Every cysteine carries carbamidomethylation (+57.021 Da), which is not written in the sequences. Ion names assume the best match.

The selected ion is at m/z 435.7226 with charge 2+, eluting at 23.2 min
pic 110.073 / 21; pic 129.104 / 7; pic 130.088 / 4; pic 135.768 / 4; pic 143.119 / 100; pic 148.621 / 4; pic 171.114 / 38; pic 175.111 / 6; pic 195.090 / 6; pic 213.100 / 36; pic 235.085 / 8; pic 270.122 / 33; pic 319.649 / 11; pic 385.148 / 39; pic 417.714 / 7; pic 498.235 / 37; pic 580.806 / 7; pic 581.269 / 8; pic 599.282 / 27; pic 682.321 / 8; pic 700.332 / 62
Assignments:
immonium H 110.07
a2 143.12
b2 171.11
y2-H2O 195.09
y2 213.10
y3 270.12
y4 385.15
y5 498.24
y6-H2O 581.27
y6 599.28
y7-H2O 682.32
y7 700.33
Sequences that fit:
#1 AVTTLDGHG | secure, 99%
Mods: none | Theoretical neutral mass: 869.4243 Da | Bonds covered: 6 of 8 | Observed mass: 869.431 Da

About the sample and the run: The biological material was derived from Homo sapiens. The experiment used HCD for fragmentation.